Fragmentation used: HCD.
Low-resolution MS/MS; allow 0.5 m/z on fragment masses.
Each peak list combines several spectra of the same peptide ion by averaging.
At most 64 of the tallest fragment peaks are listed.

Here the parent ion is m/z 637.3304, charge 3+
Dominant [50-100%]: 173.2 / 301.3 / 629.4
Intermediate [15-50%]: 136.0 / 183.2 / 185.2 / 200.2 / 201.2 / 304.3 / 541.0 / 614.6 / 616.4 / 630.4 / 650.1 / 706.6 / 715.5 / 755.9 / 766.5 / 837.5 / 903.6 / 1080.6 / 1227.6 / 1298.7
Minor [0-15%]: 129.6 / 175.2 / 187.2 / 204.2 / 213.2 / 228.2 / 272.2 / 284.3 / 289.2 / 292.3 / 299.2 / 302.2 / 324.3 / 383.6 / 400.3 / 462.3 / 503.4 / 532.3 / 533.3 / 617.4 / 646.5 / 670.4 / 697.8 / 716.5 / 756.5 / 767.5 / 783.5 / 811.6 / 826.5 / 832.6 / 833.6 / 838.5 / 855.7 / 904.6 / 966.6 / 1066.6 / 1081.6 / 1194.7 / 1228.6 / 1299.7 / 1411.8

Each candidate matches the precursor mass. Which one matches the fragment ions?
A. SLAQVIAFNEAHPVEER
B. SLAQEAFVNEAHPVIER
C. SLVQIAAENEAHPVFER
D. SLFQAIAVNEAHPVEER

Option: A; peptide: SLAQVIAFNEAHPVEER.

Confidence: 0.99
Peak labels: 173.2 [a2], 175.2 [y1], 183.2 [b2-H2O], 201.2 [b2], 272.2 [b3], 304.3 [y2], 400.3 [b4], 532.3 [y4], 541.0 [y9^2+], 614.6 [y10^2+], 629.4 [y5], 630.4 [y5 isotope], 650.1 [y11^2+], 706.6 [y12^2+], 755.9 [y13^2+], 766.5 [y6], 767.5 [y6 isotope], 837.5 [y7], 838.5 [y7 isotope], 855.7 [y15^2+], 966.6 [y8], 1080.6 [y9], 1081.6 [y9 isotope], 1227.6 [y10], 1228.6 [y10 isotope], 1298.7 [y11], 1299.7 [y11 isotope], 1411.8 [y12]